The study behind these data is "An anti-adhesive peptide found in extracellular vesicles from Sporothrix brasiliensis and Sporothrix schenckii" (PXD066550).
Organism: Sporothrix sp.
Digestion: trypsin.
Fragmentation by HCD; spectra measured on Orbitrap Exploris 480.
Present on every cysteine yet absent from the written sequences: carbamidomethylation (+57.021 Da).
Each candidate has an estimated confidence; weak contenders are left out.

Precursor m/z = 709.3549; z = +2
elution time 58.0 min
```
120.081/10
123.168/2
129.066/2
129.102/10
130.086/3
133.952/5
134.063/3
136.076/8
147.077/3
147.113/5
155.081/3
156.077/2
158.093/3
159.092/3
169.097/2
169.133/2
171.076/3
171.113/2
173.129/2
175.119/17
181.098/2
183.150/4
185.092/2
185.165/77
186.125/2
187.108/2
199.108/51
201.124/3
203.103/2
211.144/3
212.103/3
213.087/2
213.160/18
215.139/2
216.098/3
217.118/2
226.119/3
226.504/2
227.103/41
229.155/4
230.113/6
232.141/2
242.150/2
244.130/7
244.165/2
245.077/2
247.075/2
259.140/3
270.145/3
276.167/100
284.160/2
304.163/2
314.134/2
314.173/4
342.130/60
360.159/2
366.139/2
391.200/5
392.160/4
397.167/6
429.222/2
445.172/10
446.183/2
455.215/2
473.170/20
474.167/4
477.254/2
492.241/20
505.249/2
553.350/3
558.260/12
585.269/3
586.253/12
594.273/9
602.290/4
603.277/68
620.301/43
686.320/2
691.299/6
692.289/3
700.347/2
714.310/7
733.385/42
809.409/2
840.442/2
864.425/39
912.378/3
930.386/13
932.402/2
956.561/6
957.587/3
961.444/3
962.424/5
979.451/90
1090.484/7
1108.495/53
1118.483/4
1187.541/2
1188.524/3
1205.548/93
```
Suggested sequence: VIPEDMLQTDTR [high]
Mods: none
Formula: C59H100N16O22S
Calculated mass: 1416.6919 Da
Explained intensity: 80%
Bonds covered: 9 of 11
Peak identities: 175.12 (y1); 276.17 (y2); 492.24 (y4); 620.30 (y5); 733.39 (y6); 864.43 (y7); 979.45 (y8); 1108.50 (y9); 1205.55 (y10); 603.28 (y10(2+)); 213.16 (b2); 158.09 (y1-NH3); 259.14 (y2-NH3); 602.29 (y5-H2O); 961.44 (y8-H2O); 962.42 (y8-NH3); 1090.48 (y9-H2O); 1187.54 (y10-H2O); 1188.52 (y10-NH3); 594.27 (y10-H2O(2+)); 185.17 (a2); 700.35 (prec-H2O(2+)); 183.15 (internal IP-CO); 199.11 (internal PE-CO); 211.14 (internal IP); 212.10 (internal QT-H2O); 227.10 (internal PE); 230.11 (internal QT); 242.15 (internal LQ); 245.08 (internal ED); 247.08 (internal DM); 342.13 (internal PED); 360.16 (internal DML); 455.22 (internal IPED); 473.17 (internal PEDM); 586.25 (internal PEDML); 714.31 (internal PEDMLQ)